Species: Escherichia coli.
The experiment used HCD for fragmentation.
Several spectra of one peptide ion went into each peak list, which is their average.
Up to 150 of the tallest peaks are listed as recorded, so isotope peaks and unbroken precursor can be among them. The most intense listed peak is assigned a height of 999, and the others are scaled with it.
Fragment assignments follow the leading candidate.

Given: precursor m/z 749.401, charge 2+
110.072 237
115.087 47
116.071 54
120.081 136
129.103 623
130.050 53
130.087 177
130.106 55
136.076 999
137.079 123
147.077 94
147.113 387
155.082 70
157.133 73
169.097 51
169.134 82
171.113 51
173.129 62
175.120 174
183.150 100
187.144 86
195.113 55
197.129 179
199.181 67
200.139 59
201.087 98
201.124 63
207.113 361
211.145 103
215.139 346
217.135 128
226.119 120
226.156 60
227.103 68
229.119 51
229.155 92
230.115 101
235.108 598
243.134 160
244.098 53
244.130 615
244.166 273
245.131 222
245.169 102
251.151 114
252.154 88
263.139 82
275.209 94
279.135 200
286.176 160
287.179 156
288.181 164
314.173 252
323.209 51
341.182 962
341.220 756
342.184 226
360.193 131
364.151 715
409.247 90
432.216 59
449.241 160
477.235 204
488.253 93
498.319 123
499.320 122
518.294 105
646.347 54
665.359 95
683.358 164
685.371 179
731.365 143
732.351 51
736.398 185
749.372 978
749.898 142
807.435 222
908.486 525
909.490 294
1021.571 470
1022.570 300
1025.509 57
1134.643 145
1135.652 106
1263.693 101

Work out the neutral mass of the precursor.
1496.787 Da, from (m/z − 1.00728) × 2.

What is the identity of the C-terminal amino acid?
K, lysine.

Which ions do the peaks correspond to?
147.113 y1 +K, 275.209 y2 +K, 518.294 y4 +NE, 665.359 y5 +F, 736.398 y6 +A, 807.435 y7 +A, 908.486 y8 +T, 1021.571 y9 +L, 1134.643 y10 +I, 1263.693 y11 +E, 235.108 b2 +YA, 364.151 b3 +E, 477.235 b4 +I, 129.103 y1-H2O, 130.087 y1-NH3, 360.193 y6-NH3++, 207.113 a2, 449.241 a4, 187.144 int LT-CO, 197.129 int LT-H2O, 201.087 int AE, 215.139 int LT, 226.119 int TAA-H2O, 243.134 int EI, 244.130 int TAA, 286.176 int LTA, 314.173 int AEI, 120.081 immonium F, 136.076 immonium Y, 130.106 y1-H2O 13C, 137.079 immonium Y 13C, 245.131 int TAA 13C, 909.490 y8 13C, 1022.570 y9 13C, 1135.652 y10 13C

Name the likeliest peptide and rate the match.
YAEILTAAFNEKK [very high]

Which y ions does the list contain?
y1, y2, y4, y5, y6, y7, y8, y9, y10 and y11.